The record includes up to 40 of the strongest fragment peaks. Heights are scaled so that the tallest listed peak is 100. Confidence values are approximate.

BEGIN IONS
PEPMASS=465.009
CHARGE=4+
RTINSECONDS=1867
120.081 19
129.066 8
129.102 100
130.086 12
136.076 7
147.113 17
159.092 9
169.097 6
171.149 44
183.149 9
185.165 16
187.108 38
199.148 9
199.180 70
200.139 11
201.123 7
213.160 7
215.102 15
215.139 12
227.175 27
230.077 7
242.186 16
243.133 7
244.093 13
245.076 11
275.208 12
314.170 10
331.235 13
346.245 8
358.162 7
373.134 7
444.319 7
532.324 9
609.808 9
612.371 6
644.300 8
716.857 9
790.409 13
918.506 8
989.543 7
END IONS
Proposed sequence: IIVVDVNDAKEEWAKK
Estimated confidence: very high, 99%
Mods: none; Formula: C84H137N21O26; Bond coverage: 10 of 15; Precursor neutral mass: 1856.007 Da
Marked peaks: y1-18 at 129.102; y1-17 at 130.086; y1 at 147.113; imm W at 159.092; a2 at 199.180; b2 at 227.175; y2 at 275.208; internal-VVD at 314.170; y3 at 346.245; y4 at 532.324; y10^2+ at 609.808; y12^2+ at 716.857; y6 at 790.409; y7 at 918.506; y8 at 989.543

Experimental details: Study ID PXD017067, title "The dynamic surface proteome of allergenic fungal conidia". Live conidia washed in ammonium bicarbonate, shaved with trypsin for 5 min, filtered and dried; secreted proteins purified by C4 SPE and digested. Nano-RSLC C18 reversed-phase, Q Exactive Plus/HF, positive mode, Top10 DDA with HCD. Recorded for this sample: organism: Alternaria alternata; material: resting conidia. Proteolysis: trypsin.